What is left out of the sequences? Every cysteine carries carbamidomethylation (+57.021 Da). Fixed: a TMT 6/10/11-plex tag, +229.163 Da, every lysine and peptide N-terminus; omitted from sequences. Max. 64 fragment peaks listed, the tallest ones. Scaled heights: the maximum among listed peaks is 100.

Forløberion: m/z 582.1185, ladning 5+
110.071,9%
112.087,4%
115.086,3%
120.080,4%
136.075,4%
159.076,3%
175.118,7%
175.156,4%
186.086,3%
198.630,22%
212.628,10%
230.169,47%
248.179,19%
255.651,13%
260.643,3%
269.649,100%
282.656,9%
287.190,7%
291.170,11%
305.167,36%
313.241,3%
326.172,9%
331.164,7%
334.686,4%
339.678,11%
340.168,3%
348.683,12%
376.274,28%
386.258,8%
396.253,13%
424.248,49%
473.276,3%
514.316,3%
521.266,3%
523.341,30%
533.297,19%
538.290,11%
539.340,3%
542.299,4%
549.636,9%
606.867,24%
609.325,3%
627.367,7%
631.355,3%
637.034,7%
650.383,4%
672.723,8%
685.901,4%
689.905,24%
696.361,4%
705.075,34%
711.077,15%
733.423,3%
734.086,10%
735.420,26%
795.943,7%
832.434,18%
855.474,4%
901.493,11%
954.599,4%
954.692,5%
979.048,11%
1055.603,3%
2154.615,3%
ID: GHNASPGKDEVKPS(+79.97)PDFK
Certainty: 98%
Modified residues: phosphorylation on S14
Elemental formula: C115[13C]16H209N28[15N]4O39P
Precursor error: +1.7 ppm
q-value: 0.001
Measured neutral mass: 2905.556 Da
Fragment annotation:
110.071,9% H immonium
112.087,4% none
115.086,3% none
120.080,4% F immonium
136.075,4% none
159.076,3% internal-AS
175.118,7% none
175.156,4% none
186.086,3% internal-NA
198.630,22% none
212.628,10% b2(2+)
230.169,47% cleaved tag
248.179,19% none
255.651,13% none
260.643,3% b3-18(2+)
269.649,100% b3(2+)
282.656,9% none
287.190,7% b1
291.170,11% none
305.167,36% b4(2+)
313.241,3% none
326.172,9% none
331.164,7% none
334.686,4% none
339.678,11% b5-18(2+)
340.168,3% b5-17(2+)
348.683,12% b5(2+)
376.274,28% y1
386.258,8% none
396.253,13% a2
424.248,49% b2
473.276,3% none
514.316,3% none
521.266,3% b3-17
523.341,30% y2
533.297,19% none
538.290,11% b3
539.340,3% none
542.299,4% none
549.636,9% none
606.867,24% none
609.325,3% b4
627.367,7% internal-PGKD
631.355,3% none
637.034,7% none
650.383,4% none
672.723,8% none
685.901,4% none
689.905,24% none
696.361,4% b5
705.075,34% none
711.077,15% none
733.423,3% none
734.086,10% none
735.420,26% y4
795.943,7% none
832.434,18% none
855.474,4% internal-PGKDEV
901.493,11% y6-98
954.599,4% none
954.692,5% none
979.048,11% none
1055.603,3% none
2154.615,3% none

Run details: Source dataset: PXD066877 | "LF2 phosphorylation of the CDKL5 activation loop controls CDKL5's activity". Sample species: Chlamydomonas reinhardtii. Sample details: method: TMT 6-plex, Q Exactive Plus. Protease for the digest: trypsin. Fragmented by HCD.